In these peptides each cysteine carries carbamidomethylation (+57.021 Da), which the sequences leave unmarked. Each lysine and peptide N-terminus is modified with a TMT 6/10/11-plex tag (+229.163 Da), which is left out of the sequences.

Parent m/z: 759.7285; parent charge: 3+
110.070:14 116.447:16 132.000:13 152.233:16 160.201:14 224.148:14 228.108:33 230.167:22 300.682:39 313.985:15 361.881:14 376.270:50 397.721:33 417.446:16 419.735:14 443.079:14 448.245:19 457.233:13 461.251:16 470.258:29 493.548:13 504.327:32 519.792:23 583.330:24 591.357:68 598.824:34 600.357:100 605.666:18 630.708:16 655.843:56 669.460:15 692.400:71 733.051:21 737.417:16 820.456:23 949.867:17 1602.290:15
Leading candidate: RVDHTTVTGNM[+15.9949]QTSQK, probability 0.99
Modified residues: oxidation on M11 | Calculated monoisotopic mass: 2276.1949 Da | Error: -13.7 ppm | Explained intensity: 65% | Protein's organism: Mus musculus | Neutral mass: 2276.164 Da
Marked peaks: 110.070 immonium H | 230.167 whole tag | 300.682 b3(2+) | 376.270 y1 | 419.735 b5(2+) | 461.251 b6-18(2+) | 470.258 b6(2+) | 504.327 y2 | 519.792 b7(2+) | 583.330 b3-17 | 591.357 y3 | 598.824 b9(2+) | 600.357 b3 | 655.843 b10(2+) | 692.400 y4 | 737.417 b4 | 820.456 b5-18

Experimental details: Sampled organism(s): Mus musculus. The peptides result from digestion with trypsin. Tandem mass spectra were obtained on Orbitrap Exploris 240 by means of HCD fragmentation.